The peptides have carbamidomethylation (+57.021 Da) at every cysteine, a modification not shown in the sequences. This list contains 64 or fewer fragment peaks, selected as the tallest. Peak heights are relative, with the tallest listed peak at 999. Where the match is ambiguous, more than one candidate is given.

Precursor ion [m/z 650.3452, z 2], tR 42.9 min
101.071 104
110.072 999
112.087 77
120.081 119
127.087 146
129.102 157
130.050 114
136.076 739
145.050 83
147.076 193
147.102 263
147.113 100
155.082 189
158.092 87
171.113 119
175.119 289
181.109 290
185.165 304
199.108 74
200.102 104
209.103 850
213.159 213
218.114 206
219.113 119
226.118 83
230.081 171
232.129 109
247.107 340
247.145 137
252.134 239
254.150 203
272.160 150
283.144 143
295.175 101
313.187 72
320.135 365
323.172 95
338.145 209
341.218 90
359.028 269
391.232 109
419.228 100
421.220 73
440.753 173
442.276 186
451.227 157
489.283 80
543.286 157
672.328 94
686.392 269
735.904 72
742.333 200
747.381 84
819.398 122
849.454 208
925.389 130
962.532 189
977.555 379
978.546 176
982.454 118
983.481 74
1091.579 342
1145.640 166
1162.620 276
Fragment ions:
175.12  y(1) +R
686.39  y(8)
849.45  y(9) +Y
962.53  y(10) +L
1091.58  y(11) +E
1162.62  y(12) +A
209.10  b(2) +HA
338.15  b(3) +E
451.23  b(4) +L
421.22  b(8)++
983.48  b(10) +AA
158.09  y(1)-NH3
320.14  b(3)-H2O
181.11  a(2)
171.11  internal AV
313.19  internal AVAA
110.07  Imm-H
112.09  Imm-R-NH3
136.08  Imm-Y
Best match: HAELYGAVAAAAR
Est. probability: 99%
Elemental formula: C57H90N18O17
Matched intensity: 45%
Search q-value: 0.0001
Precursor neutral mass: 1298.676 Da

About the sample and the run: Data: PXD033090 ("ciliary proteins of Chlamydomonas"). Biological source: Chlamydomonas reinhardtii. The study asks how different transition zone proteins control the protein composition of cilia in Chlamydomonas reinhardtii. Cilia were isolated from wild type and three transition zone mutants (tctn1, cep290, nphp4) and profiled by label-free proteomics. Sample conditions: strain: 21gr (CC-1690, mt+); genotype: wild type; material: cilia. Proteolytic enzyme: trypsin. The instrument was Q Exactive HF, and the fragmentation method was HCD.